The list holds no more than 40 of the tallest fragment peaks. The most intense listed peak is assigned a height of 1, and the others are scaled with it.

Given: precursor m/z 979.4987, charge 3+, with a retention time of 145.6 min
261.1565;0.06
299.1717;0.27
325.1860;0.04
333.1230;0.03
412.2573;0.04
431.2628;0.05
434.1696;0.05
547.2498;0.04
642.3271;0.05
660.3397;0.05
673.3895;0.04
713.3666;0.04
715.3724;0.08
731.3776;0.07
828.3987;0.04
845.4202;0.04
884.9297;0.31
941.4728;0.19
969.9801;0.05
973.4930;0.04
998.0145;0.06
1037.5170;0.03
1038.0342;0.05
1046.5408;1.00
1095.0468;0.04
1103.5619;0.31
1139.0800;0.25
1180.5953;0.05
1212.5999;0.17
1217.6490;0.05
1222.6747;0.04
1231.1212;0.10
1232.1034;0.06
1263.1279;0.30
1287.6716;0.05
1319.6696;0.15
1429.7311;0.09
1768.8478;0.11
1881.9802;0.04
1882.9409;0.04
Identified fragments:
1046.5408 y21^2
884.9297 y18^2
1103.5619 y22^2
1263.1279 y25^2
299.1717 b3
1139.0800 y23^2
941.4728 y19^2
1212.5999 y24^2
1319.6696 y26^2
1768.8478 y18
1231.1212 y25-64^2
1429.7311 y13
715.3724 y13^2
731.3776 b7
261.1565 y2
998.0145 y20^2
1180.5953 y24-64^2
1038.0342 y21-17^2
434.1696 internal TM[Oxidation]AN
660.3397 b6
1217.6490 y11
642.3271 b6-18
431.2628 y4
1287.6716 y26-64^2
828.3987 b8-17
412.2573 b4
973.4930 p-18^3
1095.0468 y22-17^2
673.3895 y6
845.4202 b8
325.1860 internal NPI
713.3666 b7-18
333.1230 internal M[Oxidation]AN
Peptide call: GQILTM[Oxidation]ANPIIGN[Ammonia-loss]GGAPDTTARDELGLNK - favoured, 70%
Measured neutral mass: 2935.474 Da

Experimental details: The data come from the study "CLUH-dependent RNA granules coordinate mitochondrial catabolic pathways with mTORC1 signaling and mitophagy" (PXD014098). Organism: Mus musculus. Sample details: material: primary hepatocytes; genotype: liver-specific Cluh knockout. Proteolysis: trypsin. Instrument: Q Exactive; fragmentation: HCD.